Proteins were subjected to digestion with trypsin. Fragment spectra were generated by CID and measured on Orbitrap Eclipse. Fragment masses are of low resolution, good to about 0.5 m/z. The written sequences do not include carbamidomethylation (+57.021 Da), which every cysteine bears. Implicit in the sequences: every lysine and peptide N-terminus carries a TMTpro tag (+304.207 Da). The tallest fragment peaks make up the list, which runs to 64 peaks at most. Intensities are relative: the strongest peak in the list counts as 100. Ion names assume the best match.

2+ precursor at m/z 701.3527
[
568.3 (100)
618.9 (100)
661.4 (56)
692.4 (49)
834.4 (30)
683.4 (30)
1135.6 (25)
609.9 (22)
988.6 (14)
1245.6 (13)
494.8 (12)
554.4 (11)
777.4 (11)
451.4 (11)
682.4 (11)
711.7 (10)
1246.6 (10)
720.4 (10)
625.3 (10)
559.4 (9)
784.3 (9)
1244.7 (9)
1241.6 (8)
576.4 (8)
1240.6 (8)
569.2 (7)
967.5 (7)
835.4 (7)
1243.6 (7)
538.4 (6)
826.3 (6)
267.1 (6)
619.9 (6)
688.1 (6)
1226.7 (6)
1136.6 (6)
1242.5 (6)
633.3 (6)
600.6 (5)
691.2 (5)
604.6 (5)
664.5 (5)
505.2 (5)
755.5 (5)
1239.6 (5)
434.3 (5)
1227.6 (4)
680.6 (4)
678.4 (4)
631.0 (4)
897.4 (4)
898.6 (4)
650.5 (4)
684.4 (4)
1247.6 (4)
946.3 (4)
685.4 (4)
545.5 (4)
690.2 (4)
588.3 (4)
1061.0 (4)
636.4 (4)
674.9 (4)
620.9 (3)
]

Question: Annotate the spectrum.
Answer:
568.3 → y5
692.4 → prec-H2O++
834.4 → b7
1135.6 → b10
988.6 → b9
777.4 → b6
682.4 → y7
720.4 → b5
625.3 → y6
559.4 → b3-NH3
576.4 → b3
569.2 → y5 M+1
835.4 → b7 M+1
826.3 → y9
267.1 → y2
1136.6 → b10 M+1
633.3 → b4
897.4 → y10

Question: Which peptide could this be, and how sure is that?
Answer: AEAGSGGPGFTF
P(correct): 0.99
Alternatives: none in contention

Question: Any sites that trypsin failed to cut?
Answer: Zero.